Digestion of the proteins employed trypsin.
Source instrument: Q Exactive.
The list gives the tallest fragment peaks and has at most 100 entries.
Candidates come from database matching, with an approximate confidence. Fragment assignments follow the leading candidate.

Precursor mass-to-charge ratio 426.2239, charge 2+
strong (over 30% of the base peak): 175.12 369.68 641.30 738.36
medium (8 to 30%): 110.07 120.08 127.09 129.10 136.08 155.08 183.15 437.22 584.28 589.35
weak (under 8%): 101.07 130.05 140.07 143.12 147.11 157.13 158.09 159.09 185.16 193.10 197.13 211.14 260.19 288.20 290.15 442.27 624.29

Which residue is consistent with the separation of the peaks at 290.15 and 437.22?
Delta = 147.07; match: phenylalanine (F) (residue mass 147.07).

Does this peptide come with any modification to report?
Modifications to report: none.

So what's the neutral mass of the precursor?
With 1.00728 as the proton mass, (m/z − 1.00728) × 2 = 850.433 Da.

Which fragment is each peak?
641.30: y5
369.68: y6++
175.12: y1
738.36: y6
584.28: y4
120.08: F immonium
155.08: internal-PG
437.22: y3
183.15: a2
127.09: internal-PG-CO
211.14: b2
158.09: y1-NH3
290.15: y2

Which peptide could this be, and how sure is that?
LPGFFDR
Match confidence: 0.99

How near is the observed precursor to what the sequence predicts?
The m/z calculates to 426.2241, so the error is -0.6 ppm.

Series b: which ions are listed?
b2.

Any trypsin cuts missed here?
None were missed.